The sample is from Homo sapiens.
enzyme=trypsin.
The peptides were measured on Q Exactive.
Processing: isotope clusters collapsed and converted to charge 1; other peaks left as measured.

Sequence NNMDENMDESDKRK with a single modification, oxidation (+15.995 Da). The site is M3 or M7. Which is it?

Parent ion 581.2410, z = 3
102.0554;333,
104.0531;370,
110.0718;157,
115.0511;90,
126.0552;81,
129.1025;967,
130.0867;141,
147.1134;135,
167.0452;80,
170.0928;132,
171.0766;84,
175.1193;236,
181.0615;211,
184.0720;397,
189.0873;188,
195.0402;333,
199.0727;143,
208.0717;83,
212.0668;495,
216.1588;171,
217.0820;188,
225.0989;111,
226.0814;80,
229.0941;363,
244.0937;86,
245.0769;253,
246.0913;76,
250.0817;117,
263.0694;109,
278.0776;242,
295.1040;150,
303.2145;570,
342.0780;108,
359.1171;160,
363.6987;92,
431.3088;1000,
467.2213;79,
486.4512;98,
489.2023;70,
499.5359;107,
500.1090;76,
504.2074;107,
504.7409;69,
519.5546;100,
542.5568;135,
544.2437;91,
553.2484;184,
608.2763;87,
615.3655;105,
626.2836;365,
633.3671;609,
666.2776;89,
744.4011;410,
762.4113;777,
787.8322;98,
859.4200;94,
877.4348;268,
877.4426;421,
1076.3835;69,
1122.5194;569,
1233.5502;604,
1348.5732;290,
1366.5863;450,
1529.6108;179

When tested against y10++ at 626.2836, y9 at 1122.5194 and y11 at 1366.5863, the placement at M3 holds and the placement at M7 does not. The site is M3, and the peptide is written NNM(+15.99)DENMDESDKRK.

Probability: 0.99
Peak assignments: 102.0554 (imm. E); 104.0531 (imm. M); 129.1025 (y1-H2O); 130.0867 (y1-NH3); 147.1134 (y1); 189.0873 (internal ES-CO); 199.0727 (internal ES-H2O); 212.0668 (b2-NH3); 216.1588 (y3++); 217.0820 (internal ES); 226.0814 (internal EN-H2O); 229.0941 (b2); 244.0937 (internal EN); 245.0769 (internal DE); 246.0913 (internal NM); 263.0694 (internal M(+15.99)D); 303.2145 (y2); 359.1171 (internal DEN); 431.3088 (y3); 504.7409 (y8++); 553.2484 (y9-NH3++); 615.3655 (y5-H2O); 626.2836 (y10++); 633.3671 (y5); 744.4011 (y6-H2O); 762.4113 (y6); 859.4200 (y7-H2O); 877.4348 (y7); 1122.5194 (y9); 1233.5502 (y10-H2O); 1348.5732 (y11-H2O); 1366.5863 (y11)